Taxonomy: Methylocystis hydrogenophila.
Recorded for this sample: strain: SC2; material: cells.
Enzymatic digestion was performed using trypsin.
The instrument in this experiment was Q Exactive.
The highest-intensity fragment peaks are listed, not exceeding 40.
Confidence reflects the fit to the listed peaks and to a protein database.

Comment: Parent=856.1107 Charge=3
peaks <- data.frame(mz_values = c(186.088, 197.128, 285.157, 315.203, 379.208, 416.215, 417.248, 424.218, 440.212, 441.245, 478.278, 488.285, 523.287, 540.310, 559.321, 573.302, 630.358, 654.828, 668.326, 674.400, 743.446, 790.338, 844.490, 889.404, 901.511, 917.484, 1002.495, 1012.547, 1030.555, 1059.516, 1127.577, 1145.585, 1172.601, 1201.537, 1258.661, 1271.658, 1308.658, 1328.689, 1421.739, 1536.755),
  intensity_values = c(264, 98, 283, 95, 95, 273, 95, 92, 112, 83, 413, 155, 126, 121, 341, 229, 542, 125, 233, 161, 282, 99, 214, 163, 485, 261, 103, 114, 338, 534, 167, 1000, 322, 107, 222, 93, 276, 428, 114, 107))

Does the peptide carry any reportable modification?
No modifications to list.

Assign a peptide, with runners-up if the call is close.
LAHGVPVGGELDYLDEGTLAAALER (very strong, 99%)

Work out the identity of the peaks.
197.128 int. VP, 379.208 b4, 417.248 y3, 440.212 int. PVGGE, 478.278 b5, 488.285 y4, 559.321 y5, 573.302 b12++, 630.358 y6, 654.828 b13++, 674.400 b7, 743.446 y7, 844.490 y8, 901.511 y9, 917.484 b10, 1012.547 b11-H2O, 1030.555 b11, 1127.577 b12-H2O, 1145.585 b12, 1258.661 y12, 1308.658 b13, 1421.739 b14, 1536.755 b15

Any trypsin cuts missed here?
None were missed.

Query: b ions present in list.
b4, b5, b7, b10, b11, b12, b13, b14 and b15.

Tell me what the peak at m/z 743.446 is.
The ion at m/z 743.446 is y7, corresponding to the last 7 residues (LAAALER), charge 1+.

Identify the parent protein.
Recombination protein RecR (recR, A0A9W6LTA3, Methylocystis echinoides), residues 173 to 197; number of other genes with the same peptide: 1.